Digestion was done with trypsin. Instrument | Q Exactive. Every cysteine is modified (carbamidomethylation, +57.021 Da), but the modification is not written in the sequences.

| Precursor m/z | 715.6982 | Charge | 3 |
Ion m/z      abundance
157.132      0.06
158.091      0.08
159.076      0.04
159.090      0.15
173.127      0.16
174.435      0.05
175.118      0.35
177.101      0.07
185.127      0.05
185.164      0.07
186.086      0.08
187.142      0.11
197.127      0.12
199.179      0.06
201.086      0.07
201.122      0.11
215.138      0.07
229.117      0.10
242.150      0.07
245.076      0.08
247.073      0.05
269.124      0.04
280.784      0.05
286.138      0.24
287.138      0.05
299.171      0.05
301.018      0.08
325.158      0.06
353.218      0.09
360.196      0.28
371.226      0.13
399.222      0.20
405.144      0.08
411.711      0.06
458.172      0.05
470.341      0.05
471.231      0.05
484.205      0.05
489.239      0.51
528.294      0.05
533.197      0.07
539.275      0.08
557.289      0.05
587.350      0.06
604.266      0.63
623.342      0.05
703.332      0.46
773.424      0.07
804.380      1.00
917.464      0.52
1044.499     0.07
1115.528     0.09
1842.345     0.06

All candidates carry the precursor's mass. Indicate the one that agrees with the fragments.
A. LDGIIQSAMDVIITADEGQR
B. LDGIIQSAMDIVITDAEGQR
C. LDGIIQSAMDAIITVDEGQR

Answer: C

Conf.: confident
Ions assigned: 157.132 (internal-AI-28), 158.091 (y1-17), 159.076 (internal-SA), 175.118 (y1), 185.127 (internal-AI), 186.086 (internal-GQ), 187.142 (internal-IT-28), 197.127 (internal-IT-18), 201.122 (a2), 215.138 (internal-IT), 229.117 (b2), 242.150 (internal-IQ), 245.076 (internal-DE), 247.073 (internal-MD), 286.138 (b3), 360.196 (y3), 371.226 (a4), 399.222 (b4), 405.144 (internal-SAMD), 471.231 (y4-18), 489.239 (y4), 604.266 (y5), 623.342 (b6-17), 703.332 (y6), 804.380 (y7), 917.464 (y8), 1044.499 (b10), 1115.528 (b11)